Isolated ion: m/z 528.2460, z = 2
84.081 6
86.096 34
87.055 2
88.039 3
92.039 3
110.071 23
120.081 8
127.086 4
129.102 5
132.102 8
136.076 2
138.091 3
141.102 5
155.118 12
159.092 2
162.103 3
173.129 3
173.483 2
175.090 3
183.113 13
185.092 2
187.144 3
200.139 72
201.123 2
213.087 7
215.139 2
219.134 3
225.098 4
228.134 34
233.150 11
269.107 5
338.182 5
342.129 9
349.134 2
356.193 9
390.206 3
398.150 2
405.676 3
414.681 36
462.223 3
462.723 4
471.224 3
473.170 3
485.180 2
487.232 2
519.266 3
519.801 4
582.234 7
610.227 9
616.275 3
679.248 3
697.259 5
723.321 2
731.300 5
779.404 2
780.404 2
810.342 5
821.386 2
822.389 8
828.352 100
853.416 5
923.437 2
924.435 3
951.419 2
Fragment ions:
| m/z | ion |
|---|---|
| 828.352 | y7+ |
| 200.139 | a2+ |
| 414.681 | y7++ |
| 228.134 | b2+ |
| 86.096 | immonium L/I |
| 110.071 | immonium H |
| 610.227 | internal PDEMH |
| 342.129 | internal PDE |
| 356.193 | y3+ |
| 132.102 | y1+ |
| 213.087 | internal PD |
| 338.182 | y3-H2O+ |
| 731.300 | y6+ |
| 269.107 | internal MH |
| 810.342 | y7-H2O+ |
| 697.259 | internal PDEMHS |
| 225.098 | internal HS |
| 473.170 | internal PDEM |
| 616.275 | y5+ |
| 405.676 | y7-H2O++ |
| 462.223 | y8-H2O++ |
| 219.134 | y2+ |
| 88.039 | immonium D |
| 471.224 | y8++ |
| 185.092 | internal PD-CO |
| 87.055 | a1+ |
| 201.123 | y2-H2O+ |
| 485.180 | internal EMHS |
| 487.232 | y4+ |
| 398.150 | internal EMH |
| 923.437 | y8-H2O+ |
Leading candidate: NLPDEMHSL
Certainty: 0.99
Formula: C44H70N12O16S
Theoretical neutral mass: 1054.4753 Da
Mass error: +2.0 ppm
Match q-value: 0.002
From protein: TATA box-binding protein-associated factor RNA polymerase I subunit B (TAF1B, Q53T94)
Protein positions: 316-324
Species: Homo sapiens
Neutral mass: 1054.477 Da

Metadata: The biological material was derived from Homo sapiens. Recorded for this sample: run type: fraction series; strain: SK-N-MC expressing HLA-A*02:01; material: cells; health: Ewing sarcoma; treatment: interferon gamma; dose: 100 IU/mL; time: 24 h; extract: HLA class I peptides (bb7.2 immunoprecipitation); fraction: 9. No protease was used to prepare these peptides. MS2 spectra: HCD, acquired on Orbitrap Fusion.